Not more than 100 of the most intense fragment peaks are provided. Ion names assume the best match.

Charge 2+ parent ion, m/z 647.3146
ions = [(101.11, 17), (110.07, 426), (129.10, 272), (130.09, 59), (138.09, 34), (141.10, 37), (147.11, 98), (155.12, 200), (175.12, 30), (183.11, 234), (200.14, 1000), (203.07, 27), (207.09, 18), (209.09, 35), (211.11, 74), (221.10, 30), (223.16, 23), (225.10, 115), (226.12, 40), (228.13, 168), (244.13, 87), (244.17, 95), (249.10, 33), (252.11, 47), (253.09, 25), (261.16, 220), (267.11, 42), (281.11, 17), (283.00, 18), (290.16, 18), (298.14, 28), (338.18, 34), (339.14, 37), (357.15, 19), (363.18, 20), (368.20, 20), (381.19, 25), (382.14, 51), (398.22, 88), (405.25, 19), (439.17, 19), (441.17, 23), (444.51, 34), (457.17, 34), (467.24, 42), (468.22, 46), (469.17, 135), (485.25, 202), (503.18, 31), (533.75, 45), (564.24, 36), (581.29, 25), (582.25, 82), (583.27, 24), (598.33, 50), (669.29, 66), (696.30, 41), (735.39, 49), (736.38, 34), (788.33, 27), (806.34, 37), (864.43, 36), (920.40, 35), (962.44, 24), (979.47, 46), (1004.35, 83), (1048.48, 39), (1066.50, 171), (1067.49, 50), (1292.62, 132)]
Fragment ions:
  110.07 immonium H
  129.10 y1-H2O
  130.09 y1-NH3
  147.11 y1
  200.14 a2
  203.07 int(SD)
  207.09 int(SH-H2O)
  211.11 b2-NH3
  225.10 int(SH)
  228.13 b2
  244.13 y2-NH3
  249.10 int(EH-H2O)
  252.11 int(HN)
  261.16 y2
  267.11 int(EH)
  298.14 b3-NH3
  338.18 int(HLS)
  339.14 int(SHN)
  368.20 y6(2+)
  381.19 y3-NH3
  382.14 int(DEH)
  398.22 y3
  467.24 y4-H2O
  468.22 y4-NH3
  469.17 int(SDEH)
  485.25 y4
  533.75 y9(2+)
  598.33 y5
  696.30 b6
  735.39 y6
  864.43 y7
  962.44 y8-NH3
  979.47 y8
  1048.48 y9-H2O
  1066.50 y9
Hits:
  NLSDEHLSHNK (prob. 0.99)
Modifications: none
Formula: C53H84N18O20
Calculated mass: 1292.6109 Da
Precursor error: +2.9 ppm
Cleavages seen: 9 of 10
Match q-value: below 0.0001
Protein: Transcription elongation factor GreA (greA, A0AA87NKW6)
Measured neutral mass: 1292.615 Da

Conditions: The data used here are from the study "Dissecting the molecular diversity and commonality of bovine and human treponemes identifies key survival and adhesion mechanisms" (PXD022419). Sample details: material: cell pellet. The protease here was trypsin. The peptides were measured on Q Exactive.